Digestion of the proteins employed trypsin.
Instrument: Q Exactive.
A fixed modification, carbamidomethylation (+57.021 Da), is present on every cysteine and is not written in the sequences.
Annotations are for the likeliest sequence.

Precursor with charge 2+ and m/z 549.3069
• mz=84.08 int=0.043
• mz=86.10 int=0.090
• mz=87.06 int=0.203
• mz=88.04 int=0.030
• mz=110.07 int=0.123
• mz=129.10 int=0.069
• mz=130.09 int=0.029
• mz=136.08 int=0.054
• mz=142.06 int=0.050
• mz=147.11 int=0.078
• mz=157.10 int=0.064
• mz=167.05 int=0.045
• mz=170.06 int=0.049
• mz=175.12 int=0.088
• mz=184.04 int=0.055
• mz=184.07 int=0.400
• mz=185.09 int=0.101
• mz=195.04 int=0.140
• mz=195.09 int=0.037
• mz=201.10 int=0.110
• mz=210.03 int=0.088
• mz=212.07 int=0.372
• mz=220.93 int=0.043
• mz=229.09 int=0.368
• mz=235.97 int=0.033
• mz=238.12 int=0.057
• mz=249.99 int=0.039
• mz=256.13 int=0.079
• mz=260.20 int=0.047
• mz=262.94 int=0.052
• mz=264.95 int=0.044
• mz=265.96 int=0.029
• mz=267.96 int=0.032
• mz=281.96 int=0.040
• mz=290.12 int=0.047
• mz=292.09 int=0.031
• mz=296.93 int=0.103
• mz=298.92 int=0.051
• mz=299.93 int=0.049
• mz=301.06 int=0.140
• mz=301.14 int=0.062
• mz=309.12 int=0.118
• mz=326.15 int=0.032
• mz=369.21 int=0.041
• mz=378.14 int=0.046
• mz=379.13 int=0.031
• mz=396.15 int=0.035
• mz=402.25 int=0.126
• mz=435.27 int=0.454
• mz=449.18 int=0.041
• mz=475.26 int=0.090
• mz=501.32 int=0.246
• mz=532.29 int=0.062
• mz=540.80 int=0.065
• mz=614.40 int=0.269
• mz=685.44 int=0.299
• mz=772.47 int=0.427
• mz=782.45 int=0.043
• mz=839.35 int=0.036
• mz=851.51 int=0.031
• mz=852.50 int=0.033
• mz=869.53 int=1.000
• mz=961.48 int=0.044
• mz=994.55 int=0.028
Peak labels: y8 at 869.53 | y8++ at 435.27 | y7 at 772.47 | b2-NH3 at 212.07 | b2 at 229.09 | y6 at 685.44 | y5 at 614.40 | y4 at 501.32 | a1 at 87.06 | y3 at 402.25 | b3-NH3 at 309.12 | a2 at 201.10 | internal PS at 185.09 | imm. L/I at 86.10 | y1 at 175.12 | internal PSA at 256.13 | parent-NH3++ at 540.80 | internal PS-CO at 157.10 | internal PSA-H2O at 238.12 | internal PSAL at 369.21 | b4-NH3 at 396.15 | y8-NH3 at 852.50 | b3 at 326.15 | y8-H2O at 851.51
Best match: NNPSALVNLR, 0.99
Molecular formula: C46H80N16O15; Calculated mass: 1096.5989 Da; Precursor mass error: +0.3 ppm; Bonds covered: 7 of 9; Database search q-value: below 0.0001; Observed mass: 1096.599 Da; Order not shown by the fragments: N8-L9